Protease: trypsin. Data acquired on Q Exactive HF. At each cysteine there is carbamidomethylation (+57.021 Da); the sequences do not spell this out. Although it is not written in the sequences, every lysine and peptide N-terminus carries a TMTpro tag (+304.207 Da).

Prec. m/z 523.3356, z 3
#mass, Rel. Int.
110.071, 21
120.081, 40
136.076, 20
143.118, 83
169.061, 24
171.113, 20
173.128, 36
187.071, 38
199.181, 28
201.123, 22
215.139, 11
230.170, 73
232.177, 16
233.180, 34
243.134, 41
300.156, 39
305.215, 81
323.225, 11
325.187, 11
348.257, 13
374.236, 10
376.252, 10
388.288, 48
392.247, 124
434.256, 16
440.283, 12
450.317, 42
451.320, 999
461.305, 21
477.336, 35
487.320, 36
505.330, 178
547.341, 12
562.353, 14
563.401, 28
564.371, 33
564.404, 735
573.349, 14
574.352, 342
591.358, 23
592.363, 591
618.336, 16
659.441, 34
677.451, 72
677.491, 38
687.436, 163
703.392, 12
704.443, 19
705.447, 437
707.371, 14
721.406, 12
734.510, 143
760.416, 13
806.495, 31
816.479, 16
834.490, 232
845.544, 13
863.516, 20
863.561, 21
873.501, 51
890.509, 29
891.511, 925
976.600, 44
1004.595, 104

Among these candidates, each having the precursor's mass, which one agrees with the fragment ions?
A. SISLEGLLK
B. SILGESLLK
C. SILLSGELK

A, i.e. SISLEGLLK. Matched fragment ions of the b and y series: 11 for A, 7 for B and 5 for C.

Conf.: confident, 99%
Labelled peaks: 451.320 -> y1, 564.404 -> y2, 677.491 -> y3, 734.510 -> y4, 392.247 -> b1, 505.330 -> b2, 592.363 -> b3, 705.447 -> b4, 834.490 -> b5, 891.511 -> b6, 1004.595 -> b7, 845.544 -> y5-H2O, 487.320 -> b2-H2O, 574.352 -> b3-H2O, 687.436 -> b4-H2O, 816.479 -> b5-H2O, 873.501 -> b6-H2O, 477.336 -> a2, 564.371 -> a3, 677.451 -> a4, 806.495 -> a5, 863.516 -> a6, 976.600 -> a7, 143.118 -> internal GL-CO, 169.061 -> internal EG-H2O, 171.113 -> internal GL, 173.128 -> internal IS-CO, 187.071 -> internal EG, 201.123 -> internal IS, 215.139 -> internal LE-CO, 243.134 -> internal LE, 300.156 -> internal LEG, 305.215 -> tag ion